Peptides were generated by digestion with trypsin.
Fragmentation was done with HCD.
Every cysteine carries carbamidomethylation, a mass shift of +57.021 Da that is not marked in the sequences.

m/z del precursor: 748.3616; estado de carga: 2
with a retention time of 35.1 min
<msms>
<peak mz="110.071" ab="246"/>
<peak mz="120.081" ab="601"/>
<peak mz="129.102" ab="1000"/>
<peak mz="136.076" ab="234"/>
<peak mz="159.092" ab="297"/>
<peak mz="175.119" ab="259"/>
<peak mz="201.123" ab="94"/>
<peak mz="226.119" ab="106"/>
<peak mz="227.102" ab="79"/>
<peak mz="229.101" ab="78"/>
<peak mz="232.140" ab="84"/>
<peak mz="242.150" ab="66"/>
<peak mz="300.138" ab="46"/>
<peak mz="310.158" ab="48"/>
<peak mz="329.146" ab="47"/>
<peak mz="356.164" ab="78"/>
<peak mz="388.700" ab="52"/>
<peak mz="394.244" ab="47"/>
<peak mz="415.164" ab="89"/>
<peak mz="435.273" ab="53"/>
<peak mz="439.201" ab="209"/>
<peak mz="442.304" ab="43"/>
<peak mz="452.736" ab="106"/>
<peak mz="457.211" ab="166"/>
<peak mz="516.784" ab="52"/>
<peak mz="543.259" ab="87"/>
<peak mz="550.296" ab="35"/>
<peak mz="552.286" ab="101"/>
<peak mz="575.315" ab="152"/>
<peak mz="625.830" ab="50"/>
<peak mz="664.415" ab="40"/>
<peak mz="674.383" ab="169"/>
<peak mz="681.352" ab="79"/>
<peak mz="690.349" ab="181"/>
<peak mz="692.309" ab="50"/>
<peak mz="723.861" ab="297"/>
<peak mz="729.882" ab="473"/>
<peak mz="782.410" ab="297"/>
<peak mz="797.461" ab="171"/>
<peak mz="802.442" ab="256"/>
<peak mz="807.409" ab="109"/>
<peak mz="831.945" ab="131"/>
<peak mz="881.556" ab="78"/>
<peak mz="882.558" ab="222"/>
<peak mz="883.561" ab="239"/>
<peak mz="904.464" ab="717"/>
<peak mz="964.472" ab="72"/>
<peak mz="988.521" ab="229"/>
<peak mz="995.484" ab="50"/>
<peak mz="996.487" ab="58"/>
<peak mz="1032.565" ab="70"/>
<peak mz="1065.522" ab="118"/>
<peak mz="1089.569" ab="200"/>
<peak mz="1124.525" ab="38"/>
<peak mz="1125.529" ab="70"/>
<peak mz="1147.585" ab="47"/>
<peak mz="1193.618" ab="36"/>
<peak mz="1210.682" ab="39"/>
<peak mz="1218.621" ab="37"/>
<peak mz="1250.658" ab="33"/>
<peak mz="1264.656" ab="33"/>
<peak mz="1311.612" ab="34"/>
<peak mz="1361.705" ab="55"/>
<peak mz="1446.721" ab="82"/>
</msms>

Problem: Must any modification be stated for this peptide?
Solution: No, none to report.

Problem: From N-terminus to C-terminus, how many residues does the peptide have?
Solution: It contains 13 residues.

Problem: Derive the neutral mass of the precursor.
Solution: 1494.709 Da, the result of (m/z minus 1.00728) times 2.

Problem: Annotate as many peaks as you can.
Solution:
mz,ion
175.12,y(1)
232.14,y(2)
575.32,y(5)
674.38,y(6)
802.44,y(7)
988.52,y(8)
1089.57,y(9)
1218.62,y(10)-H2O
120.08,imm F
159.09,imm W

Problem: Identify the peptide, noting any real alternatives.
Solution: GDSFTWQVTLEGR (very strong)

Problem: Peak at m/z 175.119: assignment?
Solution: mz=175.119; ion=y(1); description=the last residue (R), charge 1+

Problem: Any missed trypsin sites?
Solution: Count: 0.